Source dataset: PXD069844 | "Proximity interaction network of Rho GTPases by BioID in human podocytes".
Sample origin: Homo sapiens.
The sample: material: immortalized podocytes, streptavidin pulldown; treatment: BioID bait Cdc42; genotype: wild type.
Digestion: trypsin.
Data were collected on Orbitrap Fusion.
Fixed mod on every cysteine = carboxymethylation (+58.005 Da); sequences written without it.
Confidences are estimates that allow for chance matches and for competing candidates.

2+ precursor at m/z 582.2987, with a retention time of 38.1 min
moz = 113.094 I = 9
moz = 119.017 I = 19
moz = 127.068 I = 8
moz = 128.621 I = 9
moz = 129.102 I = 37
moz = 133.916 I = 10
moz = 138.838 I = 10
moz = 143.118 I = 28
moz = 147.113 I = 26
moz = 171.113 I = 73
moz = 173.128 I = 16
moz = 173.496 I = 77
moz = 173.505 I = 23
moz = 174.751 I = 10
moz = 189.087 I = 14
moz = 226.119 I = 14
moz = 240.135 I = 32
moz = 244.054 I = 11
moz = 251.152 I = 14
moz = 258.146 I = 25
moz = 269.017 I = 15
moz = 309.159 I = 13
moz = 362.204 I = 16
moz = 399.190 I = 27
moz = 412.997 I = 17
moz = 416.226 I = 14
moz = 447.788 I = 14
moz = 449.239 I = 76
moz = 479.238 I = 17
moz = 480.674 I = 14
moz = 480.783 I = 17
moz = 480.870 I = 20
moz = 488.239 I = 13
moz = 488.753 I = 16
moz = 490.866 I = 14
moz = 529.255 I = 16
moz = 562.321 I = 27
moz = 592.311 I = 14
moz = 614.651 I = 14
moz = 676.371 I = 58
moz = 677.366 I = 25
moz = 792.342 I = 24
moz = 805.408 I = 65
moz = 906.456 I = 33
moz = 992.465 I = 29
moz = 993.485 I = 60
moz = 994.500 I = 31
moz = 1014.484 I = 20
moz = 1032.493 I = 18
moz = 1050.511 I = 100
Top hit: IGSTENISNTK (confident, 99%)
Mods: none | Molecular formula: C47H82N14O20 | Monoisotopic mass: 1162.5830 Da | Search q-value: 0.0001 | Observed mass: 1162.583 Da
Fragment ions: {"147.113": "y1", "362.204": "y3", "449.239": "y4", "562.321": "y5", "676.371": "y6", "805.408": "y7", "906.456": "y8", "993.485": "y9", "1050.511": "y10", "171.113": "b2", "258.146": "b3", "488.239": "b5", "129.102": "y1-H2O", "1032.493": "y10-H2O", "240.135": "b3-H2O", "143.118": "a2", "189.087": "ST internal"}